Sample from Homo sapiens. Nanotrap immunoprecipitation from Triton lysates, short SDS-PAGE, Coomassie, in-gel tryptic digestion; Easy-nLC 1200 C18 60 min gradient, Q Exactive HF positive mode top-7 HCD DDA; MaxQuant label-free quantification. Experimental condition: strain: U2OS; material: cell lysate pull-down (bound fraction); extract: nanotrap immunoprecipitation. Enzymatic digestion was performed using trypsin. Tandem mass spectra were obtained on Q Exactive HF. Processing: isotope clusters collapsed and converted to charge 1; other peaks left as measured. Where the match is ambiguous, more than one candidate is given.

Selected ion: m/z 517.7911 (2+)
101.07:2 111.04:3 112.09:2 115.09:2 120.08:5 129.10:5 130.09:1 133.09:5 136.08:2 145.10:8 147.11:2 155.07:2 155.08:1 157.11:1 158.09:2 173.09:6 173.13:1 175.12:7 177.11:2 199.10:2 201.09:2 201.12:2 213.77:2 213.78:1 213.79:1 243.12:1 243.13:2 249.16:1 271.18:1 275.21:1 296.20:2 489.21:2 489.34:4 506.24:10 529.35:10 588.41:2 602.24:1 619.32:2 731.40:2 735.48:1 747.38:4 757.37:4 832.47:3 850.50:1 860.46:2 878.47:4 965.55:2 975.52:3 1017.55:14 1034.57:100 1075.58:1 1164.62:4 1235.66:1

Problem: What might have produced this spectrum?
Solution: RFSDIQIR
Conf.: secure
Other candidates: none close

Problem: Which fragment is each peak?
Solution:
mz,ion
1034.57,prec
529.35,y4
506.24,b4
175.12,y1
120.08,Imm-F
747.38,b6
878.47,y7
832.47,a7
619.32,b5
101.07,Imm-Q
731.40,y6
158.09,y1-17
860.46,b7
489.21,b4-17
112.09,Imm-R-17
271.18,y2-17
157.11,y1-18

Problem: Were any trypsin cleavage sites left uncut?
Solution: 1; cleavage was missed after R1.

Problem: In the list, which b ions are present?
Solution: b4, b5, b6 and b7.

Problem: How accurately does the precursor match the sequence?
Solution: Compared with the calculated m/z (517.7907), the error amounts to +0.7 ppm.